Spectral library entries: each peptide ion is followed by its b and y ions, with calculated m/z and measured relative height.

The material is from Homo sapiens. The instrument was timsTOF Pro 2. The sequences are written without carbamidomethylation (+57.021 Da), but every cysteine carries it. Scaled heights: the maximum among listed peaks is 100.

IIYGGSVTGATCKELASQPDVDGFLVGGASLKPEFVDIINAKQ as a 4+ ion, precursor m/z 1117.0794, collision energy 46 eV
227.1754 41 b2
390.2387 38 b3
460.2514 56 y4
573.3355 59 y5
591.3137 16 b6
686.4196 80 y6
690.3821 66 b7
775.8978 86 b15++
791.4298 32 b8
893.9885 28 y17++
918.9617 80 b18++
919.4883 29 b10
943.5227 39 y18++
1073.5990 100 y20++
1102.1097 13 y21++
1159.6232 43 y22++
1180.5667 42 b12
1234.0941 14 b24++
1266.6709 33 y24++
1273.6787 13 y11
1315.1973 46 y25++
1368.6812 13 b27++
1401.7737 48 y12
1422.7426 15 y27++
1458.2611 56 y28++
1514.8031 44 y29++

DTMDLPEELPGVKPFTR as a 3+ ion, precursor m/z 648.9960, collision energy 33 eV
451.2664 25 y8++
463.1493 18 b4
520.2878 38 y4
576.2334 39 b5
648.3828 6 y5
685.3774 100 y12++
741.9194 21 y13++
799.4329 14 y14++
804.4727 41 y7
835.4107 29 b15++
901.5254 14 y8
1014.6095 7 y9
1143.6521 29 y10
1369.7474 26 y12

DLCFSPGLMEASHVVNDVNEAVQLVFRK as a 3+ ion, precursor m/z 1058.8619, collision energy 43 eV
389.1489 29 b3
450.2823 45 y3
536.2173 93 b4
545.3244 62 y9++
549.3508 17 y4
602.3458 16 y10++
623.2494 17 b5
662.4348 100 y5
790.4934 71 y6
889.5618 16 y7
934.0129 19 y16++
960.5989 45 y8
977.5289 77 y17++
1013.0474 91 y18++
1143.0890 35 y20++
1203.6844 14 y10
1276.6681 55 y23++
1320.1841 41 y24++
1363.1516 14 b25++
1393.7184 80 y25++
1531.8228 33 y13